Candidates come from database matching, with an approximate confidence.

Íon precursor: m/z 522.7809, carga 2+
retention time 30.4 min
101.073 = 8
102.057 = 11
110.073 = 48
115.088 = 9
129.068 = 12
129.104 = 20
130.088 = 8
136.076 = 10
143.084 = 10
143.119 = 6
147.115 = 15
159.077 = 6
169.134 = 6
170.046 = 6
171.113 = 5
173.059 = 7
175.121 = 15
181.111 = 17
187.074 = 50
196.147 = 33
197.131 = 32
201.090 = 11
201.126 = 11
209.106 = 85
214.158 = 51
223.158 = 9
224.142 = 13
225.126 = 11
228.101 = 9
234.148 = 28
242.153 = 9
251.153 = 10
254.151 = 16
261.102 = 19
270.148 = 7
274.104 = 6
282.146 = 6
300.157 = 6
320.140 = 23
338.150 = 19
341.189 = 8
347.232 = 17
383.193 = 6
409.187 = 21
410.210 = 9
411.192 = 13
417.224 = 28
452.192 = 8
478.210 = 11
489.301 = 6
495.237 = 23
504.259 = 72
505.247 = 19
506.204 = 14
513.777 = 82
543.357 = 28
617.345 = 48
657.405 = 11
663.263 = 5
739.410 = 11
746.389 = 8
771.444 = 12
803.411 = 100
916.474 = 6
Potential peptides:
* QIGELSGGQR: 99%
Mods: none
Error: +10.8 ppm
Matched intensity: 39%
Backbone bonds with an ion: 6 of 9
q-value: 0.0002
Observed mass: 1043.547 Da
Order not shown by the fragments: Q1-I2, G7-Q9
Marked peaks:
* 101.073 = a1
* 102.057 = E immonium
* 175.121 = y1
* 214.158 = a2
* 224.142 = b2-H2O
* 225.126 = b2-NH3
* 242.153 = b2
* 282.146 = b3-NH3
* 300.157 = IGE internal
* 410.210 = b4-H2O
* 411.192 = b4-NH3
* 417.224 = y4
* 504.259 = y5
* 513.777 = parent-H2O(2+)
* 617.345 = y6
* 746.389 = y7
* 803.411 = y8

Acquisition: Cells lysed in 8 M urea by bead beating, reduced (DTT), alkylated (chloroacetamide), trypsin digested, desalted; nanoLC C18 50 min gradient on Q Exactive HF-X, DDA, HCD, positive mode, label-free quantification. Recorded for this sample: material: bacterial cells; medium: meat simulation medium; time: exponential growth phase. Proteins were digested with trypsin. Setup: Q Exactive HF-X, HCD.